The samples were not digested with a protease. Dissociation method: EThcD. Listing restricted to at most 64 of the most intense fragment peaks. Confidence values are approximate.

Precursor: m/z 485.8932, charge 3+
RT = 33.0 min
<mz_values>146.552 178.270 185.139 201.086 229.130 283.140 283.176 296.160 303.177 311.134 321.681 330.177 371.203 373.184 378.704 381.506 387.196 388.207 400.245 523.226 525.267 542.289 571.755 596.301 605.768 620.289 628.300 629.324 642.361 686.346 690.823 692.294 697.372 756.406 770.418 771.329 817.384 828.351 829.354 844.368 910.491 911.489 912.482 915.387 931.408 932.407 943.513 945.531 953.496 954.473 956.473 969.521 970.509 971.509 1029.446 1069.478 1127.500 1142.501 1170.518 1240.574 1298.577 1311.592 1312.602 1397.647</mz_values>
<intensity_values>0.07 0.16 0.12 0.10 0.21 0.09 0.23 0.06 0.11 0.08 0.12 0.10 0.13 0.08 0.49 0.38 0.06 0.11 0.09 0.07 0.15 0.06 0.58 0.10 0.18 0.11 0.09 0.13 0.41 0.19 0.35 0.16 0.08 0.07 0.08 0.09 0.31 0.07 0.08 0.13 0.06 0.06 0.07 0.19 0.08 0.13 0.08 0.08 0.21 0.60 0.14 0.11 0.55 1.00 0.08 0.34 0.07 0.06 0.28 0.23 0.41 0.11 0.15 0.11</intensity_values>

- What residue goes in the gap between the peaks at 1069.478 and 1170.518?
  The two peaks differ by 101.040; this matches threonine (T), residue mass 101.048.

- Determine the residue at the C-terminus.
  Arginine (R).

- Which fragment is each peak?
  571.755 [y10^2]; 1298.577 [c12]; 381.506 [y10^3]; 1069.478 [c10]; 817.384 [c8]; 1170.518 [c11]; 1240.574 [z11+1]; 686.346 [c7]; 915.387 [b9]; 525.267 [b5]; 629.324 [c6]; 932.407 [c9]; 844.368 [y7]; 620.289 [z11^2]; 388.207 [z3]; 303.177 [y2]; 201.086 [b2]; 628.300 [y11^2]; 771.329 [z6]; 931.408 [y8]; 1029.446 [z9]; 523.226 [y9^2]; 828.351 [z7]; 296.160 [b3-18]; 542.289 [c5]; 1142.501 [y10]; 387.196 [y3-17]

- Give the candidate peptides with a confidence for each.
  EAIPNSGMDHTQR
Estimated confidence: 99%
Lower-ranked matches: none in contention